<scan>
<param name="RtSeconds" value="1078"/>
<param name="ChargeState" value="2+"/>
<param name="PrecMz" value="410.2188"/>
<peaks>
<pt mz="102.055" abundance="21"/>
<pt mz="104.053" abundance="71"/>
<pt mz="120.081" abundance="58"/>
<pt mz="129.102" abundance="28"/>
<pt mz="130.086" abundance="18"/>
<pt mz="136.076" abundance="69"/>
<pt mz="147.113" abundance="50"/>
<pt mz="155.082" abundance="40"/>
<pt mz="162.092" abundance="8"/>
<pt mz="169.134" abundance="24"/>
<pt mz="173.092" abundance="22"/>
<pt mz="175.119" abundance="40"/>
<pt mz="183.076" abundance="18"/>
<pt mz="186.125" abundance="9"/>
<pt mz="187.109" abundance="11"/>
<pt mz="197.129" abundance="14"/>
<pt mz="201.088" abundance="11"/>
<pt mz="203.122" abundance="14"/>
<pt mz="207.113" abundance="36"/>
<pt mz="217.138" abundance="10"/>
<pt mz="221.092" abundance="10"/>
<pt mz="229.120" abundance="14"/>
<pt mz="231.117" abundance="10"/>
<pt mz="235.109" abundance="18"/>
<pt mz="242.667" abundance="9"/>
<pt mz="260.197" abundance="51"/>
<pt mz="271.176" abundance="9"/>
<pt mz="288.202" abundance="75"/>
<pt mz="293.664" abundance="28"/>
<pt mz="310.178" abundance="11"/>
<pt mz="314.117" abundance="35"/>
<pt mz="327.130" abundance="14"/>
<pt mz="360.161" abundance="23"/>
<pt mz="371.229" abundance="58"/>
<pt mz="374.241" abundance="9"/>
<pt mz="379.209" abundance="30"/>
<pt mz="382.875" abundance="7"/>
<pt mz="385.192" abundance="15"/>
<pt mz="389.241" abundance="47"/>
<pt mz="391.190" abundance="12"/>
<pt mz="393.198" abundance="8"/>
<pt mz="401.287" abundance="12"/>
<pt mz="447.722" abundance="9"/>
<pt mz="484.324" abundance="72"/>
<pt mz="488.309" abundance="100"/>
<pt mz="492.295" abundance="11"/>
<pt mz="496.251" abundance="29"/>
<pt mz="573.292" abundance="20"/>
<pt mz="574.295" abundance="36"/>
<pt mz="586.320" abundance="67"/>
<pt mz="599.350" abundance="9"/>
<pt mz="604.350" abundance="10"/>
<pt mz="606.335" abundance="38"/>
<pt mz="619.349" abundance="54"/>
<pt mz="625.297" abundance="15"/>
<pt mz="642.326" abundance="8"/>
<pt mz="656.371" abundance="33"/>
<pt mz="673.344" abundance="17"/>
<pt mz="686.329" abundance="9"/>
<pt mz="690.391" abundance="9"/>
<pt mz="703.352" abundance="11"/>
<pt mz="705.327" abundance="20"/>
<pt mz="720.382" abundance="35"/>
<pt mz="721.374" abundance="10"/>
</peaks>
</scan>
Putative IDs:
1. EAMVEIK: 99%
Molecular formula: C35H62N8O12S; Theoretical neutral mass: 818.4208 Da; Order taken from the database: none
Identified fragments: 102.055 a1 | 104.053 M immonium | 129.102 y1-H2O | 130.086 y1-NH3 | 147.113 y1 | 173.092 a2 | 183.076 b2-H2O | 201.088 b2 | 260.197 y2 | 310.178 y5²⁺ | 314.117 b3-H2O | 360.161 internal MVE | 371.229 y3-H2O | 389.241 y3 | 488.309 y4 | 619.349 y5 | 690.391 y6

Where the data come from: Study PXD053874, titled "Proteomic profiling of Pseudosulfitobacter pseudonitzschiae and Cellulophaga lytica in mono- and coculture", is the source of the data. The study's record names Cellulophaga lytica and Pseudosulfitobacter pseudonitzschiae. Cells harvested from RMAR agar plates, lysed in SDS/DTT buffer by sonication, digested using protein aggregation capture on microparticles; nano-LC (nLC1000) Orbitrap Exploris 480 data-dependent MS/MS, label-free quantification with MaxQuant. The sample: material: cells from agar colonies; medium: RMAR agar (1.2% agar). Protein digestion was performed with trypsin. Run on Orbitrap Exploris 480, fragmented with HCD.